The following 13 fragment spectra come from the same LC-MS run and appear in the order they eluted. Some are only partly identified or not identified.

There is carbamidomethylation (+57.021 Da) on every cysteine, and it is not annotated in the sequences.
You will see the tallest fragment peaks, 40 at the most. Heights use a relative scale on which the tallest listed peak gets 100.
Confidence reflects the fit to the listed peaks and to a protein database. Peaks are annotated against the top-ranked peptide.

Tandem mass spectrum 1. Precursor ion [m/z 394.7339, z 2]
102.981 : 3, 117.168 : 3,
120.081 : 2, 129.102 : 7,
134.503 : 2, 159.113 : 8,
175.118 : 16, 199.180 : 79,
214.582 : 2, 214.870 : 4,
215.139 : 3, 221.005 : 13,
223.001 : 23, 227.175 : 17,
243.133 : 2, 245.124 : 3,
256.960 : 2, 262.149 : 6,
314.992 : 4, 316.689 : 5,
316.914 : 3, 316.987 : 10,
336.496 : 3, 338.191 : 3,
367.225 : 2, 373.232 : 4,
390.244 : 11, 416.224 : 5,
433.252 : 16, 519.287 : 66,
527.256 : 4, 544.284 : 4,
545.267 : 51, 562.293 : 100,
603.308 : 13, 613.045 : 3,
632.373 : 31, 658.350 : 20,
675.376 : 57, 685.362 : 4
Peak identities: 175.12 = y1; 199.18 = a2; 227.18 = b2; 245.12 = y2-17; 262.15 = y2; 338.19 = y6^2; 390.24 = y3; 544.28 = y5-18; 545.27 = y5-17; 562.29 = y5; 658.35 = y6-17; 675.38 = y6
Suggested sequence: LLGDKSR [0.80]

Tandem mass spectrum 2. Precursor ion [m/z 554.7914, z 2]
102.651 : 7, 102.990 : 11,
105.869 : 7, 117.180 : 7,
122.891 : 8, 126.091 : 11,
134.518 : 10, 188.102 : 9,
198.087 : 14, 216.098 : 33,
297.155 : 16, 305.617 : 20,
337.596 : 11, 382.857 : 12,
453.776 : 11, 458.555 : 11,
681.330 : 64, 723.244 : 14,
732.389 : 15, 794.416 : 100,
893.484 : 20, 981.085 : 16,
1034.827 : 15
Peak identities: 188.10 = a2; 198.09 = b2-18; 216.10 = b2; 297.16 = b3-18; 681.33 = y7; 794.42 = y8; 893.48 = y9
Suggested sequence: NTVIATGGYGR [0.85]
PTMs: none
Molecular formula: C47H77N15O16
Precursor error: +0.9 ppm
Taxon: Mus musculus
Order not fixed by the main ion series: N1-T2, A5-R11

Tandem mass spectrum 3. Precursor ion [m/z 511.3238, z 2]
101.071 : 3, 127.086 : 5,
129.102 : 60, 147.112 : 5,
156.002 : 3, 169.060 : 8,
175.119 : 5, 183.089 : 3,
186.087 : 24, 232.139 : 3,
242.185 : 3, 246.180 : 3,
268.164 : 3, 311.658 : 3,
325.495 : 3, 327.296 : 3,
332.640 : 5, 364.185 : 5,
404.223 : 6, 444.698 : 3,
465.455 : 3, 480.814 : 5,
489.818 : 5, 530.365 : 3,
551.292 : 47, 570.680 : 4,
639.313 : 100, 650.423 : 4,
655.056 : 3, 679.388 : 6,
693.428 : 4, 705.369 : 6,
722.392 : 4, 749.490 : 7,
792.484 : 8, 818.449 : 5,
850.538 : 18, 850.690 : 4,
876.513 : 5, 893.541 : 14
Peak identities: no assignments
Suggested sequence: unknown

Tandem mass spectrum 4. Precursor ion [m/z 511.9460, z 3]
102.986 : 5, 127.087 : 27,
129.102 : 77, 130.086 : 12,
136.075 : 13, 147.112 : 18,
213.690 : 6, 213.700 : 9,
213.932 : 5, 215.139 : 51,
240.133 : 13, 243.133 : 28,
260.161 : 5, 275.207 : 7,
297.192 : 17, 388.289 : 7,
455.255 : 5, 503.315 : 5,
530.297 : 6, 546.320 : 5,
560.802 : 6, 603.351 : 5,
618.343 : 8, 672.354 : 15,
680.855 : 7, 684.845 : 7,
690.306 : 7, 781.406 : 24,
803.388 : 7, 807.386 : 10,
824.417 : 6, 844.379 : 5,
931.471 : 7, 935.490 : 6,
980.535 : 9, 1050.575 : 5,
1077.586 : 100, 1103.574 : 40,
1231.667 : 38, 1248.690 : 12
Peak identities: no assignments
Suggested sequence: no reliable match

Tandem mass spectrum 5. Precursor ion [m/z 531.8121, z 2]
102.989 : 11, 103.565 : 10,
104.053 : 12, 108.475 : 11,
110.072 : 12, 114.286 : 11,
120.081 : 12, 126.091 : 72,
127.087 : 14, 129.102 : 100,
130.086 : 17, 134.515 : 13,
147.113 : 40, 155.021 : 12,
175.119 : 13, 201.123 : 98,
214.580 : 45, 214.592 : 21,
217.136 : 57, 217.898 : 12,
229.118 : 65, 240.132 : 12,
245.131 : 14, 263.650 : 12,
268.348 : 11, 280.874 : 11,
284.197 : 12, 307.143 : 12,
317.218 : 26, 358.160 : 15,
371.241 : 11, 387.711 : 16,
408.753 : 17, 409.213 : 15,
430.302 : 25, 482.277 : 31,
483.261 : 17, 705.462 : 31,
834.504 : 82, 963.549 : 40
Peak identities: 120.08 = Imm-F; 126.09 = Imm-K(ac)-17; 129.10 = y1-18; 130.09 = y1-17; 147.11 = y1; 201.12 = a2; 229.12 = b2; 284.20 = internal LK(ac); 317.22 = y2; 358.16 = b3; 408.75 = y6-18^2; 430.30 = y3; 482.28 = y7^2; 705.46 = y5; 834.50 = y6; 963.55 = y7
Suggested sequence: VEEFKLK(ac)K [0.95]
PTMs: acetylation on K7
Molecular formula: C50H83N11O14
Precursor error: -2.3 ppm
Taxon: Mus musculus
Order not fixed by the main ion series: F4-K5

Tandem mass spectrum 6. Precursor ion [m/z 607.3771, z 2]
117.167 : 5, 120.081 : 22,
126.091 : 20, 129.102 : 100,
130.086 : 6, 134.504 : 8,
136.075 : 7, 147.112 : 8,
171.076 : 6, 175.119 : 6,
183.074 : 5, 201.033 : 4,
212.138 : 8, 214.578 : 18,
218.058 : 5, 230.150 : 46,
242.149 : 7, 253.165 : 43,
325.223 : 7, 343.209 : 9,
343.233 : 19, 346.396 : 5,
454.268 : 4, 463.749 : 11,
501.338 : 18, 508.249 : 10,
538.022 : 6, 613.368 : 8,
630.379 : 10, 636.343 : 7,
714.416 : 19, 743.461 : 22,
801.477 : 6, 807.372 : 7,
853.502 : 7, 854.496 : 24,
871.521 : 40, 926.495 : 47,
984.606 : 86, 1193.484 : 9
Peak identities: 126.09 = Imm-K(ac)-17; 129.10 = y1-18; 130.09 = y1-17; 147.11 = y1; 212.14 = b2-18; 230.15 = b2; 242.15 = internal IQ; 325.22 = b3-18; 343.23 = b3; 454.27 = b4-17; 501.34 = y4; 630.38 = y5; 743.46 = y6; 854.50 = y7-17; 871.52 = y7; 984.61 = y8
Suggested sequence: TKIQLEAK(ac)IK [0.99]
PTMs: acetylation on K8
Molecular formula: C55H100N14O16
Precursor error: -3.7 ppm
Order not fixed by the main ion series: T1-K2, A7-I9

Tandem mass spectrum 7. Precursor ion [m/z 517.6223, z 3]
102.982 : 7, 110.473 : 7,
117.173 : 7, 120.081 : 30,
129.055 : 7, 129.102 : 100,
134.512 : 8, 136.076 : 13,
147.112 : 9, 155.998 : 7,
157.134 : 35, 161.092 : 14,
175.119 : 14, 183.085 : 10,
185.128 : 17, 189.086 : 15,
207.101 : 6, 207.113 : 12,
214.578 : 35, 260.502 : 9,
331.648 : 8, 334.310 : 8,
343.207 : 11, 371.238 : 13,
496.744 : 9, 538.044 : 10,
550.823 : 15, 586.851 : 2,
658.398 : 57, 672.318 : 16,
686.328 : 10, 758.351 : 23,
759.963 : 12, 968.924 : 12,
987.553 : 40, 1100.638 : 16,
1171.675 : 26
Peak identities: no assignments
Suggested sequence: unassigned

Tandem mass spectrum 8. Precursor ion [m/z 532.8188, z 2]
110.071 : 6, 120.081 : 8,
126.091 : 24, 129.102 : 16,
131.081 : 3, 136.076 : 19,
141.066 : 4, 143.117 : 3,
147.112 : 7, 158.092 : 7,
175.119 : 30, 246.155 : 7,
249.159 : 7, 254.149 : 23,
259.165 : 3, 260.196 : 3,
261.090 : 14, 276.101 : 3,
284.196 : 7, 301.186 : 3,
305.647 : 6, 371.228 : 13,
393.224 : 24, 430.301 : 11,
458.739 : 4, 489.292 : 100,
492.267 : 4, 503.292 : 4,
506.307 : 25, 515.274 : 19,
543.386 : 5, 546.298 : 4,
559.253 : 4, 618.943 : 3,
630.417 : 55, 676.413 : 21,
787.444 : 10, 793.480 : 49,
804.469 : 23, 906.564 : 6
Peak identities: 126.09 = Imm-K(ac)-17; 129.10 = y1-18; 131.08 = a2; 136.08 = Imm-Y; 141.07 = b2-18; 143.12 = Imm-K(ac); 147.11 = y1; 254.15 = b3-18; 260.20 = y2; 371.23 = internal SLK(ac); 430.30 = y3; 543.39 = y4; 630.42 = y5; 793.48 = y6; 906.56 = y7
Suggested sequence: GTLYSLK(ac)IK [0.99]
PTMs: acetylation on K7
Molecular formula: C50H85N11O14
Precursor error: -4.4 ppm
Taxon: Mus musculus
Order not fixed by the main ion series: G1-T2

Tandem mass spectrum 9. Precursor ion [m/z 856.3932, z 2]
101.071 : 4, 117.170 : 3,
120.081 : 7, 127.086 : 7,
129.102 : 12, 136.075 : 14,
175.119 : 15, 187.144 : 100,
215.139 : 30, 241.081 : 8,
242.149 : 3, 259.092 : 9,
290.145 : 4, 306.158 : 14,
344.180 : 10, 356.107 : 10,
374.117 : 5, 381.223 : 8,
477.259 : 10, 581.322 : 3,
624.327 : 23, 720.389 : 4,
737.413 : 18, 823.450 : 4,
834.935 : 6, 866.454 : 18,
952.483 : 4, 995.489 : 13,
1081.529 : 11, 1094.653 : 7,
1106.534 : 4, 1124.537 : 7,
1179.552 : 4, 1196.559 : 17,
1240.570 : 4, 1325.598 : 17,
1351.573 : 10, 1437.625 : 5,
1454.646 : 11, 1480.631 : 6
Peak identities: no assignments
Suggested sequence: no confident match

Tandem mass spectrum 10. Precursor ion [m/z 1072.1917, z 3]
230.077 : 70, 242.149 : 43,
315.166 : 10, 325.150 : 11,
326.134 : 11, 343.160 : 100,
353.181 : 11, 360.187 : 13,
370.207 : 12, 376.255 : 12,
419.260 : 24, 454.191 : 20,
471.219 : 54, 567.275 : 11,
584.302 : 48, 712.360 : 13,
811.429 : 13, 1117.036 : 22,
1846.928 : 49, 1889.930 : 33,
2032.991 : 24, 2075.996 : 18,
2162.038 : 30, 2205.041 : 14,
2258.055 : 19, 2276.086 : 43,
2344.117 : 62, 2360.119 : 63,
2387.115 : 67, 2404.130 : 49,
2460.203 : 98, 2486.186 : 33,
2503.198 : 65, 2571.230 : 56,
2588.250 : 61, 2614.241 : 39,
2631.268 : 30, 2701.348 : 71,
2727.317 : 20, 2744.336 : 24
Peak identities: no assignments
Suggested sequence: unknown

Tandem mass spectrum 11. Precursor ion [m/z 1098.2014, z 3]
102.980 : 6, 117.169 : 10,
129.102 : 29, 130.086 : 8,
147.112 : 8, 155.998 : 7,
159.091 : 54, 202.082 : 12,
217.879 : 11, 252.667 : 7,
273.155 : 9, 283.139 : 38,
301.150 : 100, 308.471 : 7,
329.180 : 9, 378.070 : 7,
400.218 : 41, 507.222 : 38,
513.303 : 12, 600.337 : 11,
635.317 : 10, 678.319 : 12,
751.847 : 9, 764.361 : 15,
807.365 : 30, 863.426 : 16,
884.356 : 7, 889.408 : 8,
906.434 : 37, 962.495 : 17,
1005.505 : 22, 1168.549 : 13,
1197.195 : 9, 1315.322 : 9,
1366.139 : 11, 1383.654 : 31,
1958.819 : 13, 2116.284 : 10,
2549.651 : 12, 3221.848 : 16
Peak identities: no assignments
Suggested sequence: no reliable match

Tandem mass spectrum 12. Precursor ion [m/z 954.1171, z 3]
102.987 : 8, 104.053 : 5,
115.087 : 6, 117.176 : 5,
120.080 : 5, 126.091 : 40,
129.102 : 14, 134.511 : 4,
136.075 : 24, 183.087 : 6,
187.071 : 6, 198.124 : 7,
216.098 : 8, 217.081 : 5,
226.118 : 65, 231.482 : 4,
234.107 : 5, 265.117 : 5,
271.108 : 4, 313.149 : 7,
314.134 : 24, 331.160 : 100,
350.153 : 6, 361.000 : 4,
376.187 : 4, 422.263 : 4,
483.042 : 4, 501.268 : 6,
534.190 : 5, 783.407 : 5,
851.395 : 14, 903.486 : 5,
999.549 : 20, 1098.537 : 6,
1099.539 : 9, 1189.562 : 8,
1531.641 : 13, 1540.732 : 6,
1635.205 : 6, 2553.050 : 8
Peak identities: 104.05 = Imm-M; 120.08 = Imm-F; 126.09 = Imm-K(ac)-17; 187.07 = b2; 216.10 = y2-18; 217.08 = y2-17; 234.11 = y2; 313.15 = y3-18; 314.13 = y3-17; 331.16 = y3; 376.19 = internal FEV; 501.27 = y4; 534.19 = b5; 1531.64 = b13
Suggested sequence: GEMDTFPTFKFDDPKFEVIDK(ac)PQS [0.90]
PTMs: acetylation on K21
Molecular formula: C131H190N28O42S
Precursor error: -0.6 ppm
Taxon: Mus musculus
Order not fixed by the main ion series: G1-E2, M3-T5, F6-D13, P14-D20, Q23-S24

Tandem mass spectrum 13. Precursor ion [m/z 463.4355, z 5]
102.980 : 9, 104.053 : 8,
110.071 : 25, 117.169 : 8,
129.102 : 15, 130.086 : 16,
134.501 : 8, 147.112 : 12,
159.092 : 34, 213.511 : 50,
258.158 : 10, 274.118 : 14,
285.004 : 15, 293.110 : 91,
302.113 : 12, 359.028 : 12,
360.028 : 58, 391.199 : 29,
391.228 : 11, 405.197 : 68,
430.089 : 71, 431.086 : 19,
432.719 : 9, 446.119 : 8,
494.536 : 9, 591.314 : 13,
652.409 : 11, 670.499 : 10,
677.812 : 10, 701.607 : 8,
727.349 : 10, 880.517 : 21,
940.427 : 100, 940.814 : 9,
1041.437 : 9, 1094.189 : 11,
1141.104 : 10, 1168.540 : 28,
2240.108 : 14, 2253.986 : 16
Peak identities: no assignments
Suggested sequence: not identified

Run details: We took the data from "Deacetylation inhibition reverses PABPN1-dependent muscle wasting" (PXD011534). Derived from Mus musculus. Experimental condition: genotype: PABPN1 knockdown (shRNA); extract: acetyl-lysine peptide enrichment. Digested with trypsin. Spectra were acquired on Q Exactive.